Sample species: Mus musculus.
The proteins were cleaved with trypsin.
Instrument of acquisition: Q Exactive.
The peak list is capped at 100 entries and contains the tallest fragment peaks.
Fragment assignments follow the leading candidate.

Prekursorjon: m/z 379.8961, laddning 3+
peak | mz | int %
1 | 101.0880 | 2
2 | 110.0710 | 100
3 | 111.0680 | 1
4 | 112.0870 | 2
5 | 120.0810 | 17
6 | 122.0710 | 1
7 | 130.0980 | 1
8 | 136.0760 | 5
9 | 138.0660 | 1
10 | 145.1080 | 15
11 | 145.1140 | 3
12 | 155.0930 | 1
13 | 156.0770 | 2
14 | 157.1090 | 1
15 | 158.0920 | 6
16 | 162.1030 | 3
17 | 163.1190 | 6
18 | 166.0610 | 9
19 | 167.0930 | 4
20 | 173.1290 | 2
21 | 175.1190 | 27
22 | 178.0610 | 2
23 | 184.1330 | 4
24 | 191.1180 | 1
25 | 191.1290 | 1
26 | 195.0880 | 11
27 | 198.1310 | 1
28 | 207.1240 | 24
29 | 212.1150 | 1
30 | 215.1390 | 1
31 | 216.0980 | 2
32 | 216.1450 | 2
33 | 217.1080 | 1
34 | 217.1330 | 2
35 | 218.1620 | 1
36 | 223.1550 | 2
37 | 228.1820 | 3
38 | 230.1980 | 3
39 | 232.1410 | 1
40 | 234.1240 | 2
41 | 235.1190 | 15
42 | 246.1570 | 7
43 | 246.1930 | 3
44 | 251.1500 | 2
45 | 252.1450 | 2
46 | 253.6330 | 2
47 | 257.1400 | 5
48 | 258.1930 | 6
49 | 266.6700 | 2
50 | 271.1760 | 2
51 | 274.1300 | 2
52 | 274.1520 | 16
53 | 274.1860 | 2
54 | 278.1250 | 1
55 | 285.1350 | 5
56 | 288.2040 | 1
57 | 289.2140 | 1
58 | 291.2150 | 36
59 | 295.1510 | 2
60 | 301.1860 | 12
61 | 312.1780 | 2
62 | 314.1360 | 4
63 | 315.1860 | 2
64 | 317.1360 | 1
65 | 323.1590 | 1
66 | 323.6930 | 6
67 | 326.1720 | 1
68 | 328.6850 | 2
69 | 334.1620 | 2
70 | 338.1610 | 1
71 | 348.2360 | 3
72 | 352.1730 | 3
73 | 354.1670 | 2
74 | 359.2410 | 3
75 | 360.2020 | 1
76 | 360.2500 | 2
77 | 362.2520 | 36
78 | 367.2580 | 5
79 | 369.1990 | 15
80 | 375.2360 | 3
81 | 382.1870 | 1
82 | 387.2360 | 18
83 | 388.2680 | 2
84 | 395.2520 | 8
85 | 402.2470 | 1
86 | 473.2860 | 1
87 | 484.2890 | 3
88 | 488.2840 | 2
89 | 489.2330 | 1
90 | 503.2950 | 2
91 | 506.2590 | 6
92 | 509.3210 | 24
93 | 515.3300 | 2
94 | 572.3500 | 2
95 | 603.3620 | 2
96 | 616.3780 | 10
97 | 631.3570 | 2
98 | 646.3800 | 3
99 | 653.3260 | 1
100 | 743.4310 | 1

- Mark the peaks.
  291.2150 y1 +K(+144.10); 362.2520 y2 +A; 509.3210 y3 +F; 646.3800 y4 +H; 323.6930 y4(2+); 743.4310 y5 +P; 258.1930 b1 +(+144.10)-L; 395.2520 b2 +H; 198.1310 b2(2+); 315.1860 b4(2+) +PH; 274.1860 y1-NH3; 230.1980 a1; 367.2580 a2; 207.1240 int HP-CO; 235.1190 int HP; 257.1400 int HF-CO; 285.1350 int HF; 382.1870 int PHF; 110.0710 imm H; 120.0810 imm F; 145.1080 whole tag

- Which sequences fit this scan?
  (+144.10)-LHPHFAK(+144.10) [secure, 99%]

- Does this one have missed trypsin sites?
  Zero missed sites.